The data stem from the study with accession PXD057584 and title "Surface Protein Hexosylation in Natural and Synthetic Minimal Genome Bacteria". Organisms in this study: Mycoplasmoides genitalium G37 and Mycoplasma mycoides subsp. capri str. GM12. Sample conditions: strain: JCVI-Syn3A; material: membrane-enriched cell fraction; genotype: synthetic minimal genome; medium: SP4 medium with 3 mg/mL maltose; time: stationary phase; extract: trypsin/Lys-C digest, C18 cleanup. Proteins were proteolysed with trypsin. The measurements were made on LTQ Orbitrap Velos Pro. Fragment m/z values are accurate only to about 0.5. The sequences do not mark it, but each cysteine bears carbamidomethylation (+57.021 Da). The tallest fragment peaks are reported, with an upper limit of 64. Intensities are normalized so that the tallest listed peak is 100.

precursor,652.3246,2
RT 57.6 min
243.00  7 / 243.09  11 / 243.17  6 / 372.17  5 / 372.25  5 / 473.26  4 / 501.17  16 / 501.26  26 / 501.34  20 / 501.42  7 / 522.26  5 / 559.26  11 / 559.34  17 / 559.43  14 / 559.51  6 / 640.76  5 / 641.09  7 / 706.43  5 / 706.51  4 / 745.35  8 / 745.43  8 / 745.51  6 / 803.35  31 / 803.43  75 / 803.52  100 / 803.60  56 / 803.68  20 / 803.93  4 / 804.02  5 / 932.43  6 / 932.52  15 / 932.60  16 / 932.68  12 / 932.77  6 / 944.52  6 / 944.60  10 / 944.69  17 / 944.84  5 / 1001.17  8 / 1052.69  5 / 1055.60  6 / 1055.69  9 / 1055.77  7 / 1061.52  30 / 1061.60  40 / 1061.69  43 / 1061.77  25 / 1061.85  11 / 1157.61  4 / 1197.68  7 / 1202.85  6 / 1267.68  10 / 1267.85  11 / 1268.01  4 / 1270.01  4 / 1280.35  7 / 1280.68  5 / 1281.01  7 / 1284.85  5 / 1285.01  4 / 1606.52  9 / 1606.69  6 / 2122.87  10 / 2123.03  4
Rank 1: LEEEPFPESVK, probability 0.99
Modified residues: none
Molecular formula: C59H90N12O21
Calculated monoisotopic mass: 1302.6343 Da
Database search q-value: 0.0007
Precursor neutral mass: 1302.635 Da
Residues whose order the peaks leave open: L1-E2, P7-V10
Explained peaks:
* 803.52 = y7
* 1061.69 = y9
* 501.26 = b4
* 559.34 = y5
* 932.60 = y8
* 243.09 = b2
* 745.43 = b6
* 706.43 = y6
* 372.17 = b3
* 473.26 = a4
* 1157.61 = b10